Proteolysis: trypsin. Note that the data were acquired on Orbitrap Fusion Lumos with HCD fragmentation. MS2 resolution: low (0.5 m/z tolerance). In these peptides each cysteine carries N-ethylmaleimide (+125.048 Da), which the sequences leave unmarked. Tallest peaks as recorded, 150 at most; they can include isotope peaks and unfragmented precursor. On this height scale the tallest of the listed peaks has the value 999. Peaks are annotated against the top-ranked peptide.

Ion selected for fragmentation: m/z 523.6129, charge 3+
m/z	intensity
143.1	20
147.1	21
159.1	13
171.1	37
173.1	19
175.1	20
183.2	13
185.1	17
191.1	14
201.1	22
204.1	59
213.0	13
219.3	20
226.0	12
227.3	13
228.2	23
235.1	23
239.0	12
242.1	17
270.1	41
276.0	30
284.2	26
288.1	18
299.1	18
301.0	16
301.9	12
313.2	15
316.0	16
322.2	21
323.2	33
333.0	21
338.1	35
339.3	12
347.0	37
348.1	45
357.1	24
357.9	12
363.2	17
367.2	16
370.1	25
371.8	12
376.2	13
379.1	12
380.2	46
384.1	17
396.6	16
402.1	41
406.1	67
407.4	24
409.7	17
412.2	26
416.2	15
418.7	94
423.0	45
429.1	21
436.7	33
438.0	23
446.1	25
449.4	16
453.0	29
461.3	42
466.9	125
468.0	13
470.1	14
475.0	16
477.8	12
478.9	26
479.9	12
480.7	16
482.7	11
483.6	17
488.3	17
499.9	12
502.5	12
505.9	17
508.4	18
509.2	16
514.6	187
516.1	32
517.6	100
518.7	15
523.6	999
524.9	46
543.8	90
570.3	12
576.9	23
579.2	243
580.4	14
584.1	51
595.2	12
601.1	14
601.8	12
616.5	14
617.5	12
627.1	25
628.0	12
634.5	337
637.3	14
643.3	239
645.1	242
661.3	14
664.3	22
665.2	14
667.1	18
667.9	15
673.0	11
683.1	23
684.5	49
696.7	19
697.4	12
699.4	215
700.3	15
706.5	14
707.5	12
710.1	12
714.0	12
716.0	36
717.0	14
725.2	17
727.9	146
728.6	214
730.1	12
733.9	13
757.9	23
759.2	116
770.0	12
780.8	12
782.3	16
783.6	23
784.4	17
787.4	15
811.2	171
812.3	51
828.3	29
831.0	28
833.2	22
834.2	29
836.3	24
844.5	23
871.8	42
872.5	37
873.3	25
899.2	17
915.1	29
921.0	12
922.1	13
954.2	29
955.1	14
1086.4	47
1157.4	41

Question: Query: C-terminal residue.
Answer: Lysine, written K.

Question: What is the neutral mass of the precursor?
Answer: With 1.00728 as the proton mass, (m/z − 1.00728) × 3 = 1567.817 Da.

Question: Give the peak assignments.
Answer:
  171.1 b2
  204.1 y2
  284.2 b3
  380.2 b7^2
  406.1 y7^2
  412.2 b4
  446.1 y4
  466.9 y12^3
  517.6 prec-H2O^3
  543.8 y9^2
  579.2 y10^2
  643.3 y11^2
  728.6 y13^2
  811.2 y7
  812.3 y7+i
  1086.4 y9
  1157.4 y10

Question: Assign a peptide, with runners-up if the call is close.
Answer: LGIQAFQPHMIEGK
How sure: high, 99%

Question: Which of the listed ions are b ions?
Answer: b2, b3, b4 and b7.

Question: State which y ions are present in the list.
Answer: y2, y4, y7, y9, y10, y11, y12 and y13.

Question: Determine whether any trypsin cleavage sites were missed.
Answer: No site was missed.

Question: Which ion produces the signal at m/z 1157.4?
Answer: The peak at m/z 1157.4 belongs to y10, i.e. the last 10 residues (AFQPHMIEGK), charge 1+.